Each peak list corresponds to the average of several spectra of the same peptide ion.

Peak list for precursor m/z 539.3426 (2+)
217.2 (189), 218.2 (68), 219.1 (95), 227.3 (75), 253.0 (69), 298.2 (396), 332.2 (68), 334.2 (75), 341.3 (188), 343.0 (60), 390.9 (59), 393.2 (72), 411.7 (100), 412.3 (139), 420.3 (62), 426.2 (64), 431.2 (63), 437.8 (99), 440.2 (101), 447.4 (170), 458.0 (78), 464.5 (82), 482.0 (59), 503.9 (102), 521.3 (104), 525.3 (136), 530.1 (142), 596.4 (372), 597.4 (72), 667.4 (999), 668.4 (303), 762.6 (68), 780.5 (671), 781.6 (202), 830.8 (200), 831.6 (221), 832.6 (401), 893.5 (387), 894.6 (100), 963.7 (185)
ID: ALLLAALAHGK
Assignment confidence: confident, 99%
Alternatives: nothing close
PTMs: none; Monoisotopic mass: 1076.6706 Da; Bond coverage: 9 of 10; Order not fixed by the main ion series: G10-K11
Explained peaks:
217.2 189 none
218.2 68 none
219.1 95 none
227.3 75 none
253.0 69 none
298.2 396 b3+
332.2 68 none
334.2 75 y7++
341.3 188 y3+
343.0 60 none
390.9 59 y8++
393.2 72 none
411.7 100 none
412.3 139 y4+
420.3 62 none
426.2 64 none
431.2 63 none
437.8 99 b9++
440.2 101 none
447.4 170 y9++
458.0 78 none
464.5 82 none
482.0 59 none
503.9 102 y10++
521.3 104 none
525.3 136 y5+
530.1 142 prec-H2O++
596.4 372 y6+
597.4 72 y6+ isotope
667.4 999 y7+
668.4 303 y7+ isotope
762.6 68 none
780.5 671 y8+
781.6 202 y8+ isotope
830.8 200 none
831.6 221 none
832.6 401 none
893.5 387 y9+
894.6 100 y9+ isotope
963.7 185 none

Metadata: The sample was taken from Escherichia coli. Fragmentation | HCD. Fragments were measured at unit resolution, so match them within 0.5 m/z.